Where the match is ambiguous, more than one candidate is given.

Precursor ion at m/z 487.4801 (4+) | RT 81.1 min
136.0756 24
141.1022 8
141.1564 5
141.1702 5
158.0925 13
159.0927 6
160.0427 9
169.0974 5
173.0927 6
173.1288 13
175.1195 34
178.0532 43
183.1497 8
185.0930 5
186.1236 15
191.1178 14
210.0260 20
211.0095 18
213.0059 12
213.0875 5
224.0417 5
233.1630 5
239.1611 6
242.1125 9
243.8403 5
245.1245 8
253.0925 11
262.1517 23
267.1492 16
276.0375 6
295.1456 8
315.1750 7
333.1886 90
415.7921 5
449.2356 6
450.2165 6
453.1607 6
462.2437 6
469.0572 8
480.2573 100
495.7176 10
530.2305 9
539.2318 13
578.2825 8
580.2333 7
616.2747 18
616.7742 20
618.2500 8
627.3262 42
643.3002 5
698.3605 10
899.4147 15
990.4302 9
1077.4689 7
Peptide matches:
* YSRHESTESATAFFASR, very strong
Modifications: none | Monoisotopic mass: 1945.8919 Da | Error: -0.3 ppm | Matched intensity: 60% | Cleavages seen: 8 of 16 | Protein match: Large ribosomal subunit protein mL46 N-terminal domain-containing protein (LtaPh_0600300, A0A640KA56) | Protein positions: 173-189 | Protein's organism: Leishmania tarentolae | Order not shown by the fragments: Y1-E8, A10-T11
Fragment assignments: 136.0756 is imm(Y) | 158.0925 is y1-NH3 | 173.0927 is int. AT | 175.1195 is y1 | 245.1245 is y2-NH3 | 262.1517 is y2 | 267.1492 is int. FF-CO | 295.1456 is int. FF | 315.1750 is y3-H2O | 333.1886 is y3 | 462.2437 is y4-H2O | 480.2573 is y4 | 495.7176 is b8 2+ | 530.2305 is b9-H2O 2+ | 539.2318 is b9 2+ | 616.2747 is b11-H2O 2+ | 616.7742 is b11-H2O 2+ 13C | 627.3262 is y5 | 698.3605 is y6 | 990.4302 is b8 | 1077.4689 is b9

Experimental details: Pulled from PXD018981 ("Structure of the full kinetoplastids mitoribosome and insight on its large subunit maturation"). The study covers Leishmania tarentolae and Trypanosoma cruzi cruzi. Enzyme: trypsin. Source instrument: Q Exactive.